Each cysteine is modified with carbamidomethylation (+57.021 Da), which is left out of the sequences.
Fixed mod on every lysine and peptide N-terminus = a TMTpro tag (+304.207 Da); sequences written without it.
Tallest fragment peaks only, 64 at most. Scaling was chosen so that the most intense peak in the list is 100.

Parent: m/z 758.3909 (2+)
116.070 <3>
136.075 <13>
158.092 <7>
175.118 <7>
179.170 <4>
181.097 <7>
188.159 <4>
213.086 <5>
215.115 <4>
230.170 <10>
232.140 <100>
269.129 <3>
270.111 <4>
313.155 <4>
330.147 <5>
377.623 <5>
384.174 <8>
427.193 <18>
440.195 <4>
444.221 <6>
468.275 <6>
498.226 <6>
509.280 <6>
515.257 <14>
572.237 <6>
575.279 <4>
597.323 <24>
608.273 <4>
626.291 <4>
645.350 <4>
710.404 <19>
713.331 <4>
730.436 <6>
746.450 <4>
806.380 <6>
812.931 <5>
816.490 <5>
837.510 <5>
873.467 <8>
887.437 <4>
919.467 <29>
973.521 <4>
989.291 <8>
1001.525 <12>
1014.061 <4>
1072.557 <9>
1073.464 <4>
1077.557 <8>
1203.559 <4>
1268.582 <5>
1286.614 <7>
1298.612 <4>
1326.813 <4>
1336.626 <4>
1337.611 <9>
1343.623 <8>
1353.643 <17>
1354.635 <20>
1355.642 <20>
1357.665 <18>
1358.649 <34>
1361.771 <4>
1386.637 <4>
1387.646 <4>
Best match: YEIYQAPDGR, firm, 99%
Mods: only the fixed ones
Formula: C62[13C]7H103N15[15N]2O21
Theoretical neutral mass: 1514.7690 Da
Error: -1.2 ppm
Share of listed intensity explained: 50%
Cleavages seen: 8 of 9
Source protein: Glutamate receptor ionotropic, delta-1 (GRID1, Q9ULK0)
Residues: 482-491
Observed mass: 1514.767 Da
Order not shown by the fragments: P7-D8
Assigned peaks: imm. Y (136.075), y1-17 (158.092), y1 (175.118), internal PD (213.086), y2-17 (215.115), y2 (232.140), y6-18(2+) (313.155), y3-17 (330.147), y4-17 (427.193), y4 (444.221), b1 (468.275), y5-17 (498.226), y5 (515.257), b2 (597.323), y6-17 (626.291), b3 (710.404), y7 (806.380), b4 (873.467), y8 (919.467), b5 (1001.525), b6 (1072.557)

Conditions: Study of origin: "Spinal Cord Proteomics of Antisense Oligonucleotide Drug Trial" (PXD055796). The sample under study is from Homo sapiens. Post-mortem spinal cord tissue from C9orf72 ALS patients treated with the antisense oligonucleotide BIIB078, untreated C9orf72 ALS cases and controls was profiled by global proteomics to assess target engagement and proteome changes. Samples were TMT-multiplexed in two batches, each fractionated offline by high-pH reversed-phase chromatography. Conditions of this sample: run type: fraction series; material: spinal cord tissue; extract: high-pH reversed-phase peptide fraction; fraction: 57. Digest: trypsin. The instrument was Orbitrap Astral, and the fragmentation method was HCD.